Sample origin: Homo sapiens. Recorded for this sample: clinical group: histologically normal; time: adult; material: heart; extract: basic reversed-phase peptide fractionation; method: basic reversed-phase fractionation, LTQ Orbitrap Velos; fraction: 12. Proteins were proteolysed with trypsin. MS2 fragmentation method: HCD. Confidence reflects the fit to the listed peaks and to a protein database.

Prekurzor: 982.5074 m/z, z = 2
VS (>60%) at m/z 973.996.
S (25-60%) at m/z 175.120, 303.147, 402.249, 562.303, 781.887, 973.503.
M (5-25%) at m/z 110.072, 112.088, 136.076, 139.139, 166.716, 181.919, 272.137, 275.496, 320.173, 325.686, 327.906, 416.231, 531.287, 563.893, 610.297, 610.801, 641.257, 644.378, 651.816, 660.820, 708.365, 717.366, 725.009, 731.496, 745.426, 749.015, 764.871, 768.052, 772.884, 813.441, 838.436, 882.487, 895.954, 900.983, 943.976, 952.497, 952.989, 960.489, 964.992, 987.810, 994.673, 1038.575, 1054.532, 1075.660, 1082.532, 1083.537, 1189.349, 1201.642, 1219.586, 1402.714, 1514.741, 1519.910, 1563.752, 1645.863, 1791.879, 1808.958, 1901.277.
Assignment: YRIESNYGVHTLEINR
Probability correct: 0.99
Lower-ranked matches: n/a
Mods: none
Chemical formula: C86H134N26O27
Precursor error: +4.6 ppm
Backbone bonds with an ion: 12 of 15
Measured neutral mass: 1963.000 Da
Stretches of unproven order: I3-E4, S5-N6, G8-V9
Labelled peaks: 974.00 = parent-NH3++ | 303.15 = b2-NH3 | 973.50 = parent-H2O++ | 175.12 = y1 | 402.25 = y3 | 781.89 = b13++ | 562.30 = b4 | 1038.58 = y9 | 882.49 = y7 | 1402.71 = y12 | 1083.54 = b9 isotope | 745.43 = y6 | 644.38 = y5 | 320.17 = b2 | 1082.53 = b9 | 708.37 = b12-H2O++ | 1054.53 = a9 | 110.07 = immonium H | 660.82 = b11++ | 1219.59 = b10 | 651.82 = b11-H2O++ | 136.08 = immonium Y | 610.30 = b10++ | 1201.64 = y10 | 416.23 = b3-NH3 | 112.09 = immonium R-NH3 | 531.29 = y4 | 272.14 = y2-NH3 | 772.88 = b13-H2O++ | 900.98 = y15++ | 1514.74 = y13-NH3 | 838.44 = b14++ | 717.37 = b12++